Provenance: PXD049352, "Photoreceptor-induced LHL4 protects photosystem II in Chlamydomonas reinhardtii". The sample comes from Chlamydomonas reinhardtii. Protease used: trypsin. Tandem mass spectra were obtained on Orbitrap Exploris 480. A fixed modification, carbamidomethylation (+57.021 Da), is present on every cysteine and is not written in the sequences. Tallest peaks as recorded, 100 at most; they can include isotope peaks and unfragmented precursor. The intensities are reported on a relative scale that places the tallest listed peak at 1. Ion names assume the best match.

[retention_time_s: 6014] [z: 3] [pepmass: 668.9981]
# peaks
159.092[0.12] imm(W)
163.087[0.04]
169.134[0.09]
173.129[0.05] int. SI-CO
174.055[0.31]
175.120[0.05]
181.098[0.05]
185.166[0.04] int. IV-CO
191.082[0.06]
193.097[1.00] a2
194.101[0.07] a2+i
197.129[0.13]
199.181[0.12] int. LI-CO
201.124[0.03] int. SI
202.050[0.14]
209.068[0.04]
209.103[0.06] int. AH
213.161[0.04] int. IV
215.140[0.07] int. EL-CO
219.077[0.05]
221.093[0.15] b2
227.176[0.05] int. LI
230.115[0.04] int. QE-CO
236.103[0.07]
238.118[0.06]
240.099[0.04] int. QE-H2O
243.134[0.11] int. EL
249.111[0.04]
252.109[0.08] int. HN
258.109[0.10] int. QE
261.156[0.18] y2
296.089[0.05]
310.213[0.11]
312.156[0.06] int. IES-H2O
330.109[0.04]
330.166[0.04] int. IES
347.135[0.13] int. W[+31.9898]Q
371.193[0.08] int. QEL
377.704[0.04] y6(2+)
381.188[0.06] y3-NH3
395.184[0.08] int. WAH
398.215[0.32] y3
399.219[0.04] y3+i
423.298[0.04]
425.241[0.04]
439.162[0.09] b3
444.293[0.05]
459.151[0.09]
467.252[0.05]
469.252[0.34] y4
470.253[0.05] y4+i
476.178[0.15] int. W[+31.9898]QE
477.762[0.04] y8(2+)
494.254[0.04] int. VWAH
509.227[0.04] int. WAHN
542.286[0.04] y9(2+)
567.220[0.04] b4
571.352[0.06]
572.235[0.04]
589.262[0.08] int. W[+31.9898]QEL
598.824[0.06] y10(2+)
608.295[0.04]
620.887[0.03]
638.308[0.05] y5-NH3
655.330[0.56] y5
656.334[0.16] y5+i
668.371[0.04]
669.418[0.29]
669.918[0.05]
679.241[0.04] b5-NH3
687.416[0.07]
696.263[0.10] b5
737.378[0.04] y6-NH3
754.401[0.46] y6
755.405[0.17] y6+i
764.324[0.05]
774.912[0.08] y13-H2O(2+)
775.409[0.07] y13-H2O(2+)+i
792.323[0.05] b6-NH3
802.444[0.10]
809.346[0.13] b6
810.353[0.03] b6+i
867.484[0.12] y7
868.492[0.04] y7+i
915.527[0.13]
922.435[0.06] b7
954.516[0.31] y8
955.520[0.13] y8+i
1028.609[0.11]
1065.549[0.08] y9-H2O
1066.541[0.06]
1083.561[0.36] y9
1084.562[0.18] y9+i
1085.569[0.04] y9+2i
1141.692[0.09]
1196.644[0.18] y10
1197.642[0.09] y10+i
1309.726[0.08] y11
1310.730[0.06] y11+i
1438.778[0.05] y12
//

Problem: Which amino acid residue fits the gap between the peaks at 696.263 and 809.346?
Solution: Delta = 113.083; match: leucine or isoleucine (L/I) (residue mass 113.084).

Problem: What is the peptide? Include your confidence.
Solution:
1) GYW[+31.9898]QELIESIVWAHNK (0.90)

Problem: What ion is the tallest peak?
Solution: Identity of m/z 193.097: a2 - the first 2 residues (GY), charge 1+, minus CO.

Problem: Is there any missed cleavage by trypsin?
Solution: The peptide contains none.

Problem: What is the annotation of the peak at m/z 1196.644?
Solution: m/z 1196.644: y10, the last 10 residues (IESIVWAHNK), charge 1+.

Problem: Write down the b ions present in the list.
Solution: b2, b3, b4, b5, b6 and b7.